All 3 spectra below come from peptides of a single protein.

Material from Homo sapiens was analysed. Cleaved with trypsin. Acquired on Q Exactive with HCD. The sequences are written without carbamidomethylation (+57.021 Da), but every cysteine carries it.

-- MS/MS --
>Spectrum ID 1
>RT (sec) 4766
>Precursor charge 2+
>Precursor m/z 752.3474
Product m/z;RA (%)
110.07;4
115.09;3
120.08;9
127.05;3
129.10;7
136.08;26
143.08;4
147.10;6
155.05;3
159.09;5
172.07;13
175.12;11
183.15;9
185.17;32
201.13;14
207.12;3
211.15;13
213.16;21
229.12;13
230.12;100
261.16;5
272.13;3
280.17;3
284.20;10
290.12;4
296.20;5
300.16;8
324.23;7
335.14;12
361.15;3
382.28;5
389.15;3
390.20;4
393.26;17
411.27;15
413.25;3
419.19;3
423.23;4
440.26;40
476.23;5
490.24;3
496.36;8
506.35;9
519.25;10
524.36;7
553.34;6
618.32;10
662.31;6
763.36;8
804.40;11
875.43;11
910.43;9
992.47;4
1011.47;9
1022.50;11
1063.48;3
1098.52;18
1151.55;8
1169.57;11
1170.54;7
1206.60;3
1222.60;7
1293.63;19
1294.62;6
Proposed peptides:
1. GNYASTFTWWDR (confidence 99%)
What each peak is:
mz,ion
175.12,y1 +R
476.23,y3 +WD
662.31,y4 +W
763.36,y5 +T
910.43,y6 +F
1098.52,y8 +ST
172.07,b2 +GN
335.14,b3 +Y
1151.55,y9-H2O
155.05,b2-NH3
389.15,b4-NH3
120.08,imm(F)
136.08,imm(Y)
159.09,imm(W)

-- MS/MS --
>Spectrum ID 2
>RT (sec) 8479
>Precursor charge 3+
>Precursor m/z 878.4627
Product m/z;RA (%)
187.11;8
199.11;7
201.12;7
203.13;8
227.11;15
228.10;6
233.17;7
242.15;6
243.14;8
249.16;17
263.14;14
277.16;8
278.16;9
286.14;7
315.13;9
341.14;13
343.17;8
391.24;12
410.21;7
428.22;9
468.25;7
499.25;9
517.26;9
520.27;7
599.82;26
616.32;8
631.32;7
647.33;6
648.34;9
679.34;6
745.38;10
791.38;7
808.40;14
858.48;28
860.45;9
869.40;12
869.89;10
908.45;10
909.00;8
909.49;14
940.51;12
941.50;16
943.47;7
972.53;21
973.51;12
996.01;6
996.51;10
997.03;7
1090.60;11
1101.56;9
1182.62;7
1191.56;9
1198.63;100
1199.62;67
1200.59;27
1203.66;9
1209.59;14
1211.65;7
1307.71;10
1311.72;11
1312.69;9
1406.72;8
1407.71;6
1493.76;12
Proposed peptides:
1. SSASLAVEYVDSLLPENPLQEPFK (confidence 99%)
What each peak is:
mz,ion
391.24,y3 +PFK
520.27,y4 +E
648.34,y5 +Q
858.48,y7 +PL
972.53,y8 +N
1101.56,y9 +E
1198.63,y10 +P
599.82,y10²⁺
1311.72,y11 +L
517.26,b6
616.32,b7 +V
745.38,b8 +E
908.45,b9 +Y
1209.59,b12 +VDS
277.16,y2-NH3
631.32,y5-NH3
228.10,b3-H2O
315.13,b4-H2O
428.22,b5-H2O
499.25,b6-H2O
1191.56,b12-H2O

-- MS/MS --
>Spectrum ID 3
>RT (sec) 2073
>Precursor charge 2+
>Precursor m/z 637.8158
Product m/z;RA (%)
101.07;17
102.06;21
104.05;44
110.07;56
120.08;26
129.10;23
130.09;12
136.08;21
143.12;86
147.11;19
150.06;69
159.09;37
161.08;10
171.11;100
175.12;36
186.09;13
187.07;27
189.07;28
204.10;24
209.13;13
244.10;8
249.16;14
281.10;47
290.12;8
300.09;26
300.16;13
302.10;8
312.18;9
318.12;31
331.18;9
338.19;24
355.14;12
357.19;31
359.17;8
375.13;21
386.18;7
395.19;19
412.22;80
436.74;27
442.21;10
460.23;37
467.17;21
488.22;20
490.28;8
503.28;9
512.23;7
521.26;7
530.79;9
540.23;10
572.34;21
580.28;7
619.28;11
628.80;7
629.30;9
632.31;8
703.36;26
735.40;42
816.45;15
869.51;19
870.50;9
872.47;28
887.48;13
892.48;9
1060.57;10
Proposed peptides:
1. DTWHYFLHR (confidence 99%)
What each peak is:
mz,ion
175.12,y1 +R
312.18,y2 +H
572.34,y4 +FL
735.40,y5 +Y
872.47,y6 +H
436.74,y6²⁺
540.23,b4
521.26,y7-NH3²⁺
512.23,a4
628.80,precursor-H2O²⁺
629.30,precursor-NH3²⁺
110.07,imm(H)
120.08,imm(F)
136.08,imm(Y)
159.09,imm(W)

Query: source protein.
Methylsterol monooxygenase 1 (MSMO1, Q15800).

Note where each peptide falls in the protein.
SSASLAVEYVDSLLPENPLQEPFK (11-34), DTWHYFLHR (150-158), GNYASTFTWWDR (259-270).

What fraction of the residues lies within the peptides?
They cover 45 of 293 residues (15%).